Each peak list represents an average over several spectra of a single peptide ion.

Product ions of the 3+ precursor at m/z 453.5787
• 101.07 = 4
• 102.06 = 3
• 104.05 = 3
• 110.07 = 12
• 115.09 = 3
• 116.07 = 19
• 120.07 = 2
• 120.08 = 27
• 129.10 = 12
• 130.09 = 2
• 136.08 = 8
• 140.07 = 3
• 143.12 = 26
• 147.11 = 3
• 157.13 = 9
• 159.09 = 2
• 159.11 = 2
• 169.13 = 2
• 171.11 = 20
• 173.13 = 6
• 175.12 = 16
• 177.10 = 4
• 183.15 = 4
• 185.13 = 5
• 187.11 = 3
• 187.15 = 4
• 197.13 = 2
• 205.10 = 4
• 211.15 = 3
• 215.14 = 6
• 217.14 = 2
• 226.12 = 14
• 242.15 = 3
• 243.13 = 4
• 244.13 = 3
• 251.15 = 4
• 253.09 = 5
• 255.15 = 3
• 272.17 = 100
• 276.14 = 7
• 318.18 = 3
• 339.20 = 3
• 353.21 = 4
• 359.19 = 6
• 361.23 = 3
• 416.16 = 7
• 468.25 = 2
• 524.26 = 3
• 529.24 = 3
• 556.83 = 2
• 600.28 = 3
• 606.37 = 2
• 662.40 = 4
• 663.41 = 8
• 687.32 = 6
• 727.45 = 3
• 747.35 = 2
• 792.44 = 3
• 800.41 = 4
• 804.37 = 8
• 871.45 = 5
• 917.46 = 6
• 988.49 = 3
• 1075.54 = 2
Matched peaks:
175.12,y1 +R
272.17,y2 +P
524.26,y4 +HD
687.32,y5 +Y
800.41,y6 +L
871.45,y7 +A
1075.54,y9 +GF
171.11,b2 +VA
255.15,y2-17
143.12,a2
157.13,AL-28 internal
177.10,GF-28 internal
185.13,AL internal
205.10,GF internal
242.15,ALG internal
253.09,HD internal
276.14,GFA internal
318.18,LGF internal
416.16,YHD internal
529.24,LYHD internal
110.07,immonium H
120.08,immonium F
136.08,immonium Y
What it could be:
- VALGFALYHDPR, probability 99%
Calculated mass: 1357.7143 Da; Protein: Cytochrome c peroxidase Ccp (ccp, P37197); Residues: 187-198; Protein's organism: Escherichia coli

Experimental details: The sample analysed here came from Escherichia coli. The method of fragmentation was HCD.